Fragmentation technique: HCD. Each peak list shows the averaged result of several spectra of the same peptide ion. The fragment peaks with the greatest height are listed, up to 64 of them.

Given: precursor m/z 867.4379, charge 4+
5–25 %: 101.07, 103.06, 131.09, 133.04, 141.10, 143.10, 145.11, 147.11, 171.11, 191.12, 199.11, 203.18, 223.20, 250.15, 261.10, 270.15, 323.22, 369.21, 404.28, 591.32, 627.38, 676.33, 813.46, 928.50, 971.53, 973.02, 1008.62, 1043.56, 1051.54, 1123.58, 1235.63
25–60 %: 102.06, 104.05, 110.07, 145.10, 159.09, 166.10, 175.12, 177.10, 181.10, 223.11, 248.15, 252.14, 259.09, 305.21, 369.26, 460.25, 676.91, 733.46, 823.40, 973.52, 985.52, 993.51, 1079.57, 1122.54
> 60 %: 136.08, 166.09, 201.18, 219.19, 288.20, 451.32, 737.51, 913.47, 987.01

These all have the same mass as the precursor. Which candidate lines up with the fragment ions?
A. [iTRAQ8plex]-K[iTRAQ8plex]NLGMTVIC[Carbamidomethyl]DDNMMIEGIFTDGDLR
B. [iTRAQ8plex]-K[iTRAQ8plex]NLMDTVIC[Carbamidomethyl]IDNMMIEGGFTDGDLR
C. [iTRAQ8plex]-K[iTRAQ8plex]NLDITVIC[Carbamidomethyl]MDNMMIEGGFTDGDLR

A = [iTRAQ8plex]-K[iTRAQ8plex]NLGMTVIC[Carbamidomethyl]DDNMMIEGIFTDGDLR.

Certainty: 99%
Fragment ions: y2 = 288.20, b1 = 737.51, b1++ = 369.26, immonium M = 104.05, y1 = 175.12, b12++ = 985.52, b7++ = 676.91, y7 = 823.40, b8++ = 733.46, whole tag = 305.21, y9 = 993.51, immonium E = 102.06, y10 = 1122.54, y4 = 460.25, b6++ = 627.38, b11++ = 928.50, immonium C(cam) = 133.04, y6 = 676.33, b9++ = 813.46, y11 = 1235.63